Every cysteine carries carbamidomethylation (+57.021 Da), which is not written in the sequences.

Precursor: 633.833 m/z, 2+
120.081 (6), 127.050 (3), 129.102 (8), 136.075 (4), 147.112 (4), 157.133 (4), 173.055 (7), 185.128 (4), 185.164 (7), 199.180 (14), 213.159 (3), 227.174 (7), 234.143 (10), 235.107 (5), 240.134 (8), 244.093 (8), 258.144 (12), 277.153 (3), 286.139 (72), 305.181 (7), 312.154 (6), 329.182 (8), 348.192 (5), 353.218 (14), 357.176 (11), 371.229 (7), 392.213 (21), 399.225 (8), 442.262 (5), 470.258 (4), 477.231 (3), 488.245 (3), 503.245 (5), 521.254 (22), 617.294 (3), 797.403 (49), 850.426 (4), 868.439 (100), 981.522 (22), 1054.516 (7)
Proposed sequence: GDLIAYIESASK
Estimated confidence: 99%
Modified residues: none
Theoretical neutral mass: 1265.6503 Da
Share of listed intensity explained: 83%
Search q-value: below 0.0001
Species: Nasonia vitripennis
Neutral mass: 1265.651 Da
Identified fragments: y1-H2O (129.102), immonium Y (136.075), y1 (147.112), int IA-CO (157.133), b2 (173.055), int IA (185.128), int LI-CO (199.180), int LI (227.174), y2 (234.143), int AY (235.107), a3 (258.144), int YI (277.153), b3 (286.139), y3 (305.181), int IAY (348.192), a4 (371.229), y4 (392.213), b4 (399.225), a5 (442.262), b5 (470.258), int AYIE (477.231), y5-H2O (503.245), y5 (521.254), y7 (797.403), y8-H2O (850.426), y8 (868.439), y9 (981.522)

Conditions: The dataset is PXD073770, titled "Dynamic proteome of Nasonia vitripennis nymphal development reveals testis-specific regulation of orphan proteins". The sample analysed here came from Nasonia vitripennis. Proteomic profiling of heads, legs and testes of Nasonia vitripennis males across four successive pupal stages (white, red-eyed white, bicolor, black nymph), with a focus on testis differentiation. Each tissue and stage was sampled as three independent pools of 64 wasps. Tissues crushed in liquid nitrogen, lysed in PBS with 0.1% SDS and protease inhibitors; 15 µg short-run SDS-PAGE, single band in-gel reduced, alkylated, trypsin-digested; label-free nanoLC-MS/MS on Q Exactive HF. The protein sample was treated with trypsin for digestion. The data come from Q Exactive HF.